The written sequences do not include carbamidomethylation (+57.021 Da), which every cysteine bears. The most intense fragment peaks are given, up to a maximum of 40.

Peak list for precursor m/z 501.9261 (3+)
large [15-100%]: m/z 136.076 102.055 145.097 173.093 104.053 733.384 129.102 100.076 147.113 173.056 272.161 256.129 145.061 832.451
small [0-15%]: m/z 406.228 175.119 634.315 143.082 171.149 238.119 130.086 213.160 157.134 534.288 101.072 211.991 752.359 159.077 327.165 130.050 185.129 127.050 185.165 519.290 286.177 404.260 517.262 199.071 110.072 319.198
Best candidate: DGESALVVVDDKTR
ID confidence: 99%
Chemical formula: C62H106N18O25 | Calculated mass: 1502.7577 Da | Mass error: -0.8 ppm | Backbone bonds with an ion: 7 of 13 | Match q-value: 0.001 | Organism: Cupriavidus necator | Stretches of unproven order: D1-G2, E3-V7, K12-T13
Marked peaks:
- 102.055: Imm-E
- 145.061: a2
- 173.056: b2
- 175.119: y1
- 404.260: y3
- 519.290: y4
- 634.315: y5
- 733.384: y6
- 832.451: y7

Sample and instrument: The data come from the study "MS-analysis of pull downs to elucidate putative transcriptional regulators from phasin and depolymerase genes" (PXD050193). The biological material was derived from Cupriavidus necator H16. Proteolytic enzyme: trypsin. Measurements were performed with Q Exactive HF as the instrument. The peak lists were processed by MaxQuant, which moves fragments of known charge to their 1+ m/z.